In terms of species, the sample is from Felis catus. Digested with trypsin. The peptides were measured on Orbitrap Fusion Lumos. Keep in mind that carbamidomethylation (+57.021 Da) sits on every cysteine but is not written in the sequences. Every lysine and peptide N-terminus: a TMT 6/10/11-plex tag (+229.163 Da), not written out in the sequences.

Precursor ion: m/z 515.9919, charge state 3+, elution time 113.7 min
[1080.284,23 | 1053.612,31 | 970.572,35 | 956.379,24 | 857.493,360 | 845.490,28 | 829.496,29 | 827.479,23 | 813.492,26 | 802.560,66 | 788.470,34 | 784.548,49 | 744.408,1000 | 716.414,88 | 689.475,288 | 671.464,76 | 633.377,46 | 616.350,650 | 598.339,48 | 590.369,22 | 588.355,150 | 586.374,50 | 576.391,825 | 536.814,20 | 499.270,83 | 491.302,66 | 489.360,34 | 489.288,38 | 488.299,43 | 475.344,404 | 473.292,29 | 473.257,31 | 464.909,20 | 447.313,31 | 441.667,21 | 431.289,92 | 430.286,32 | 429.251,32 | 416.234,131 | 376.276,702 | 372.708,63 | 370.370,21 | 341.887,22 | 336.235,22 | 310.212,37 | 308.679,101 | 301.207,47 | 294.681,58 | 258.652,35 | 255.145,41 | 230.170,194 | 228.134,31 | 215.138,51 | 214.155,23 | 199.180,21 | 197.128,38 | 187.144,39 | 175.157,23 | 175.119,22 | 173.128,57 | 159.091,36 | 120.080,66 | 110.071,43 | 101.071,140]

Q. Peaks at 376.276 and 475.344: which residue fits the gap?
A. For a gap of 99.068, the match is valine (V), with residue mass 99.068.

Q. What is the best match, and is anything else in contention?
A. ADTVQLLTVK
Probability: 99%
Also possible: -

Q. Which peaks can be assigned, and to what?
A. 101.071 immonium Q; 187.144 internal-LT-CO; 197.128 internal-LT-H2O; 215.138 internal-LT; 228.134 internal-VQ; 230.170 intact tag; 301.207 b1+; 336.235 y4-H2O++; 376.276 y1+; 416.234 b2+; 475.344 y2+; 489.288 a3+; 499.270 b3-H2O+; 576.391 y3+; 588.355 a4+; 598.339 b4-H2O+; 616.350 b4+; 671.464 y4-H2O+; 689.475 y4+; 716.414 a5+; 744.408 b5+; 784.548 y5-H2O+; 802.560 y5+; 829.496 a6+; 857.493 b6+; 970.572 b7+; 1053.612 b8-H2O+

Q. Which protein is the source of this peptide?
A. A kinase-anchoring proteins AKAP-5 and AKAP-12 calmodulin (CaM)-binding domain-containing protein (AKAP12, A0ABI7Y1Y1), residues 95 to 104.

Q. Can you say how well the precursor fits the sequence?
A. Compared with the calculated m/z (515.9921), the error amounts to -0.3 ppm.